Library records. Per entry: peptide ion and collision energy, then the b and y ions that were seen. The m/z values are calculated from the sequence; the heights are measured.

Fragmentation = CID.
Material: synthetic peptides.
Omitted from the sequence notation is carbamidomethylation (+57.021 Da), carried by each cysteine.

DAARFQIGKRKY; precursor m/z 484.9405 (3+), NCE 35
m/z 182.081, intensità 1 = y1; m/z 187.071, intensità 6 = b2; m/z 310.176, intensità 1 = y2;
m/z 326.200, intensità 7 = y5^2; m/z 345.172, intensità 6 = b6^2; m/z 382.742, intensità 5 = y6^2;
m/z 401.714, intensità 2 = b7^2; m/z 414.210, intensità 3 = b4; m/z 446.772, intensità 100 = y7^2;
m/z 466.277, intensità 4 = y3; m/z 520.306, intensità 5 = y8^2; m/z 561.278, intensità 3 = b5;
m/z 572.323, intensità 3 = b10^2; m/z 594.372, intensità 6 = y4; m/z 598.357, intensità 7 = y9^2;
m/z 633.875, intensità 32 = y10^2; m/z 636.370, intensità 13 = b11^2; m/z 651.394, intensità 32 = y5;
m/z 669.394, intensità 3 = y11^2; m/z 689.337, intensità 20 = b6; m/z 764.478, intensità 8 = y6;
m/z 802.421, intensità 3 = b7; m/z 859.442, intensità 1 = b8

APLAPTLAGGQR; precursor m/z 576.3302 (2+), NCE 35
m/z 282.181, intensità 16 = b3; m/z 353.218, intensità 25 = b4; m/z 400.225, intensità 11 = y8^2;
m/z 417.220, intensità 6 = y4; m/z 435.743, intensità 4 = y9^2; m/z 488.258, intensità 8 = y5;
m/z 492.285, intensità 2 = y10^2; m/z 540.812, intensità 14 = y11^2; m/z 601.342, intensità 3 = y6;
m/z 664.403, intensità 3 = b7; m/z 702.389, intensità 3 = y7; m/z 735.440, intensità 3 = b8;
m/z 799.442, intensità 100 = y8; m/z 870.479, intensità 15 = y9; m/z 983.563, intensità 7 = y10

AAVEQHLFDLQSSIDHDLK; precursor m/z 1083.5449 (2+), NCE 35
m/z 375.224, intensità 3 = y3; m/z 499.251, intensità 2 = b5; m/z 512.283, intensità 19 = y4;
m/z 627.310, intensità 8 = y5; m/z 636.310, intensità 14 = b6; m/z 709.352, intensità 1 = y12^2;
m/z 740.394, intensità 4 = y6; m/z 749.394, intensità 31 = b7; m/z 765.894, intensità 1 = y13^2;
m/z 770.394, intensità 2 = b14^2; m/z 827.426, intensità 10 = y7; m/z 834.423, intensità 9 = y14^2;
m/z 896.462, intensità 36 = b8; m/z 898.452, intensità 5 = y15^2; m/z 914.458, intensità 21 = y8;
m/z 953.950, intensità 100 = b17^2; m/z 962.974, intensità 11 = y16^2; m/z 1010.492, intensità 36 = b18^2;
m/z 1011.489, intensità 64 = b9; m/z 1012.508, intensità 15 = y17^2; m/z 1042.516, intensità 10 = y9;
m/z 1048.026, intensità 8 = y18^2; m/z 1124.573, intensità 18 = b10; m/z 1155.600, intensità 52 = y10;
m/z 1252.632, intensità 33 = b11; m/z 1270.627, intensità 24 = y11; m/z 1339.664, intensità 8 = b12;
m/z 1417.696, intensità 45 = y12; m/z 1426.696, intensità 5 = b13; m/z 1530.780, intensità 26 = y13;
m/z 1539.780, intensità 6 = b14; m/z 1654.807, intensità 39 = b15; m/z 1667.839, intensità 13 = y14;
m/z 1791.866, intensità 7 = b16; m/z 1795.897, intensità 2 = y15; m/z 1906.893, intensità 7 = b17

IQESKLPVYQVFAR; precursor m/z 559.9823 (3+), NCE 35
m/z 242.150, intensità 11 = b2; m/z 246.156, intensità 1 = y2; m/z 371.193, intensità 3 = b3;
m/z 392.211, intensità 6 = y6^2; m/z 393.224, intensità 12 = y3; m/z 398.732, intensità 1 = b7^2;
m/z 448.266, intensità 3 = b8^2; m/z 458.225, intensità 2 = b4; m/z 490.272, intensità 6 = y8^2;
m/z 492.293, intensità 11 = y4; m/z 529.798, intensità 3 = b9^2; m/z 546.814, intensità 3 = y9^2;
m/z 586.320, intensità 2 = b5; m/z 593.827, intensità 6 = b10^2; m/z 610.861, intensità 1 = y10^2;
m/z 620.352, intensità 8 = y5; m/z 643.361, intensità 6 = b11^2; m/z 654.377, intensità 16 = y11^2;
m/z 699.404, intensità 3 = b6; m/z 718.898, intensità 100 = y12^2; m/z 782.928, intensità 4 = y13^2;
m/z 783.415, intensità 11 = y6; m/z 895.525, intensità 5 = b8; m/z 979.536, intensità 5 = y8;
m/z 1058.588, intensità 1 = b9

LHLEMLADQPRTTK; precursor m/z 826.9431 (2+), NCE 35
m/z 251.150, intensità 8 = b2; m/z 364.234, intensità 12 = b3; m/z 493.277, intensità 9 = b4;
m/z 505.309, intensità 3 = y4; m/z 580.808, intensità 2 = y10^2; m/z 602.362, intensità 31 = y5;
m/z 624.317, intensità 16 = b5; m/z 645.330, intensità 2 = y11^2; m/z 652.843, intensità 2 = b11^2;
m/z 701.872, intensità 19 = y12^2; m/z 703.366, intensità 2 = b12^2; m/z 730.421, intensità 100 = y6;
m/z 737.401, intensità 30 = b6; m/z 753.890, intensità 6 = b13^2; m/z 770.401, intensità 16 = y13^2;
m/z 808.439, intensità 38 = b7; m/z 845.448, intensità 14 = y7; m/z 916.485, intensità 29 = y8;
m/z 923.466, intensità 90 = b8; m/z 1029.569, intensità 19 = y9; m/z 1051.524, intensità 23 = b9;
m/z 1160.609, intensità 18 = y10; m/z 1289.652, intensità 16 = y11; m/z 1304.678, intensità 2 = b11;
m/z 1402.736, intensità 21 = y12; m/z 1405.726, intensità 2 = b12

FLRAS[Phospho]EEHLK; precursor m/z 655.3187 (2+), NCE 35
m/z 260.197, intensità 35 = y2; m/z 261.160, intensità 4 = b2; m/z 328.152, intensità 4 = b5^2;
m/z 392.673, intensità 10 = b6^2; m/z 397.256, intensità 40 = y3; m/z 411.673, intensità 37 = y6^2;
m/z 417.261, intensità 31 = b3; m/z 447.192, intensità 8 = y7^2; m/z 457.194, intensità 3 = b7^2;
m/z 488.298, intensità 23 = b4; m/z 525.724, intensità 93 = b8^2; m/z 526.298, intensità 100 = y4;
m/z 581.784, intensità 12 = y9^2; m/z 582.266, intensità 79 = b9^2; m/z 655.341, intensità 4 = y5;
m/z 784.339, intensità 14 = b6; m/z 822.339, intensità 8 = y6; m/z 893.376, intensità 7 = y7;
m/z 913.382, intensità 28 = b7; m/z 1049.478, intensità 2 = y8; m/z 1050.440, intensità 30 = b8;
m/z 1163.525, intensità 16 = b9

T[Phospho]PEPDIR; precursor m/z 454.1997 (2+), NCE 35
m/z 175.119, intensità 9 = y1; m/z 250.645, intensità 1 = y4^2; m/z 279.074, intensità 18 = b2;
m/z 288.203, intensità 100 = y2; m/z 315.166, intensità 3 = y5^2; m/z 363.693, intensità 13 = y6^2;
m/z 403.230, intensità 5 = y3; m/z 408.117, intensità 15 = b3; m/z 500.283, intensità 40 = y4;
m/z 505.169, intensità 1 = b4; m/z 620.196, intensità 30 = b5; m/z 629.325, intensità 22 = y5;
m/z 726.378, intensità 21 = y6; m/z 733.280, intensità 5 = b6

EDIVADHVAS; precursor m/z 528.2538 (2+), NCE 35
m/z 177.087, intensità 5 = y2; m/z 245.077, intensità 19 = b2; m/z 349.677, intensità 5 = y7^2;
m/z 358.161, intensità 21 = b3; m/z 406.219, intensità 5 = y8^2; m/z 413.214, intensità 19 = y4;
m/z 440.214, intensità 40 = b8^2; m/z 457.229, intensità 21 = b4; m/z 463.733, intensità 5 = y9^2;
m/z 475.733, intensità 79 = b9^2; m/z 599.278, intensità 100 = y6; m/z 643.293, intensità 16 = b6;
m/z 698.347, intensità 70 = y7; m/z 780.352, intensità 7 = b7; m/z 811.431, intensità 28 = y8;
m/z 879.421, intensità 21 = b8; m/z 950.458, intensità 30 = b9

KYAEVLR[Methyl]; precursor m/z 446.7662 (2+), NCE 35
m/z 189.135, intensità 3 = y1; m/z 292.166, intensità 6 = b2; m/z 302.219, intensità 3 = y2;
m/z 363.203, intensità 1 = b3; m/z 382.719, intensità 1 = y6^2; m/z 401.287, intensità 7 = y3;
m/z 492.245, intensità 2 = b4; m/z 530.330, intensità 10 = y4; m/z 591.314, intensità 1 = b5;
m/z 601.367, intensità 58 = y5; m/z 704.398, intensità 2 = b6; m/z 764.430, intensità 100 = y6

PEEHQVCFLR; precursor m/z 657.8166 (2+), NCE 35
m/z 227.103, intensità 12 = b2; m/z 288.203, intensità 6 = y2; m/z 356.145, intensità 17 = b3;
m/z 411.718, intensità 2 = y6^2; m/z 435.271, intensità 15 = y3; m/z 440.685, intensità 2 = b7^2;
m/z 480.248, intensità 29 = y7^2; m/z 493.204, intensità 23 = b4; m/z 544.769, intensità 44 = y8^2;
m/z 570.761, intensità 2 = b9^2; m/z 595.302, intensità 71 = y4; m/z 609.290, intensità 18 = y9^2;
m/z 621.263, intensità 30 = b5; m/z 694.370, intensità 74 = y5; m/z 720.331, intensità 30 = b6;
m/z 822.429, intensità 100 = y6; m/z 880.362, intensità 9 = b7; m/z 959.488, intensità 65 = y7;
m/z 1027.430, intensità 7 = b8; m/z 1088.531, intensità 35 = y8; m/z 1140.514, intensità 18 = b9;
m/z 1217.573, intensità 3 = y9

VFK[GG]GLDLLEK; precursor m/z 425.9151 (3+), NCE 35
m/z 147.113, intensità 2 = y1; m/z 245.145, intensità 7 = b3^2; m/z 247.144, intensità 16 = b2;
m/z 251.665, intensità 6 = y4^2; m/z 273.655, intensità 1 = b4^2; m/z 276.155, intensità 6 = y2;
m/z 309.179, intensità 10 = y5^2; m/z 330.197, intensità 17 = b5^2; m/z 365.721, intensità 3 = y6^2;
m/z 387.711, intensità 30 = b6^2; m/z 389.239, intensità 31 = y3; m/z 394.232, intensità 2 = y7^2;
m/z 444.253, intensità 7 = b7^2; m/z 489.282, intensità 3 = b3; m/z 500.795, intensità 3 = b8^2;
m/z 502.324, intensità 17 = y4; m/z 515.301, intensità 100 = y8^2; m/z 546.303, intensità 2 = b4;
m/z 565.316, intensità 2 = b9^2; m/z 588.835, intensità 27 = y9^2; m/z 617.350, intensità 39 = y5;
m/z 659.388, intensità 7 = b5; m/z 730.435, intensità 2 = y6; m/z 774.414, intensità 5 = b6;
m/z 787.456, intensità 6 = y7; m/z 887.499, intensità 1 = b7